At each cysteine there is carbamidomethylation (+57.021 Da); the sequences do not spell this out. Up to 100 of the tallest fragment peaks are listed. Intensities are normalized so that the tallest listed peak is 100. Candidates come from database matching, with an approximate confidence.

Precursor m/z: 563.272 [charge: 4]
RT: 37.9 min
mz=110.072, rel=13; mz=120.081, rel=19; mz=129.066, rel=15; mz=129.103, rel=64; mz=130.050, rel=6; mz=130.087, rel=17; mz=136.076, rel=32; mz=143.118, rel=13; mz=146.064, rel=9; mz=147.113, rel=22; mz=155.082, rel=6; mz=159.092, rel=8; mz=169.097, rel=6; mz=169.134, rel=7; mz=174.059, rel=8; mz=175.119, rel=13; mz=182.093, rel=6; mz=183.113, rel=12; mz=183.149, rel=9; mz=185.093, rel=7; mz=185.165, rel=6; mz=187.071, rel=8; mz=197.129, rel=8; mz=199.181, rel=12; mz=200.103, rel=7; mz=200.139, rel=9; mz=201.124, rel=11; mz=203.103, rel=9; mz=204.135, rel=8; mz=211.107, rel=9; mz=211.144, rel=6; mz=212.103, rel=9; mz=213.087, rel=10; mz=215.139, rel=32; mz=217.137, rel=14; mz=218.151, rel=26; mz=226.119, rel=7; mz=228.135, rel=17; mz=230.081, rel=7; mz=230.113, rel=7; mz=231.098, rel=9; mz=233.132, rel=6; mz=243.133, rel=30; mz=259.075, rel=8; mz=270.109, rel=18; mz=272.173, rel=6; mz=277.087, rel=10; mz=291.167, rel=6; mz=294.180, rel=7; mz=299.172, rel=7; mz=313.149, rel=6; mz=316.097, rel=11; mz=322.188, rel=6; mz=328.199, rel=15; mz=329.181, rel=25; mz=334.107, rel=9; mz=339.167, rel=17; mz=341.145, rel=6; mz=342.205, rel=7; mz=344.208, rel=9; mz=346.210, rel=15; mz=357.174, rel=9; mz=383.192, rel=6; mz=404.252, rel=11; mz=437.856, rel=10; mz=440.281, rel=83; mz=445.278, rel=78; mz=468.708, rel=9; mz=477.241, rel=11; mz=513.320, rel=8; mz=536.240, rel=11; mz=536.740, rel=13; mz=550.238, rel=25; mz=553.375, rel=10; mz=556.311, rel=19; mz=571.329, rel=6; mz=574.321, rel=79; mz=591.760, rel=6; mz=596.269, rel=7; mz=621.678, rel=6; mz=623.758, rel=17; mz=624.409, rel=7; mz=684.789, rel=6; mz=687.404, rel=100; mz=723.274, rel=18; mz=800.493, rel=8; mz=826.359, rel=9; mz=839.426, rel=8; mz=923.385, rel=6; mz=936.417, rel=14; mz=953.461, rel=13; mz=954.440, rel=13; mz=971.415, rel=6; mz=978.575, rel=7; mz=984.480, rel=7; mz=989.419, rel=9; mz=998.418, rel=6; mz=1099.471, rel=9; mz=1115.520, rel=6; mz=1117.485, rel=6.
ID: GATELTHEDYM(ox)EGILEVQAK, 99%
PTMs: oxidation on M11 | Formula: C96H152N24O36S | Monoisotopic mass: 2249.0522 Da | Share of listed intensity explained: 48% | Bond coverage: 10 of 19 | Protein match: 26S proteasome regulatory subunit 6A (PSMC3, P17980) | Species: Homo sapiens | Residues the ladder does not order: G1-A2, E4-Y10, M11-G13
Labelled peaks:
110.072,imm(H)
129.066,b2
129.103,y1-H2O
130.087,y1-NH3
136.076,imm(Y)
147.113,y1
200.139,y2-H2O
201.124,y2-NH3
212.103,b3-H2O
218.151,y2
230.113,b3
299.172,internal VQA
316.097,internal M(ox)EG-H2O
328.199,y3-H2O
329.181,y3-NH3
334.107,internal M(ox)EG
341.145,b4-H2O
342.205,internal LEV
344.208,y6++
346.210,y3
445.278,y4
468.708,b9-H2O++
550.238,b10-H2O++
556.311,y5-H2O
574.321,y5
623.758,b11-H2O++
687.404,y6
800.493,y7
936.417,b9-H2O
1099.471,b10-H2O
1117.485,b10

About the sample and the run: Organism: Homo sapiens. Digestion: trypsin. Acquired with HCD fragmentation.